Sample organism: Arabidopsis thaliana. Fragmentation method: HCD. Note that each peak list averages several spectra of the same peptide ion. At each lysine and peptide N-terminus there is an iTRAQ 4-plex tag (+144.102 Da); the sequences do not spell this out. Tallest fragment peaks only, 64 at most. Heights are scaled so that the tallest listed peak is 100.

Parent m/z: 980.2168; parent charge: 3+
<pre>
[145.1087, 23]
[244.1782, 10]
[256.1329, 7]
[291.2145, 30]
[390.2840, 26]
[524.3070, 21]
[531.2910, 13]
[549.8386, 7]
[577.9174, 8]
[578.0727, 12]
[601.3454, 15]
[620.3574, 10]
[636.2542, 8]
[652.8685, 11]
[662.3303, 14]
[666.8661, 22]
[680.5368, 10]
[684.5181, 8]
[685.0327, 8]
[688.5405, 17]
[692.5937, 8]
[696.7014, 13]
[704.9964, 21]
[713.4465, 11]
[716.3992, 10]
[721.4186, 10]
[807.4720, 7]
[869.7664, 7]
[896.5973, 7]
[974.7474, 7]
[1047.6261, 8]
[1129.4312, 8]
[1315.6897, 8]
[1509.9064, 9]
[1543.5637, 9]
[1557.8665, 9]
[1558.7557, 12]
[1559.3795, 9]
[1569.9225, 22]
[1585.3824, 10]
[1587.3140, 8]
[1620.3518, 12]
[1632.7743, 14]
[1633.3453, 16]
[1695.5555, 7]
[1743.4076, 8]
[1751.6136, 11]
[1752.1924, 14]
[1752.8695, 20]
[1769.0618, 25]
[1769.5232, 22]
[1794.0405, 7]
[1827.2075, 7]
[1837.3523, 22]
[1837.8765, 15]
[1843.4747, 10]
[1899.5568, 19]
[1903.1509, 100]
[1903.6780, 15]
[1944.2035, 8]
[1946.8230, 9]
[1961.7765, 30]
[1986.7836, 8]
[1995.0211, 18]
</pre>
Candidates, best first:
* VETGMIKPGMVVTFAPTGLTTEVK (fairly confident, 90%)
Modified residues: only the fixed ones
Monoisotopic mass: 2937.6285 Da
Backbone bonds with an ion: 10 of 23
Order taken from the database: E2-G4, I6-K7, P8-G9, V12-L19, T20-E22
Peak labels: tag ion (145.1087) | b1 (244.1782) | PTG internal (256.1329) | y1 (291.2145) | y2 (390.2840) | b7²⁺ (524.3070) | b4 (531.2910) | b9²⁺ (601.3454) | b5 (662.3303) | b10²⁺ (666.8661) | b11²⁺ (716.3992) | y5 (721.4186) | b7 (1047.6261) | b10-NH3 (1315.6897)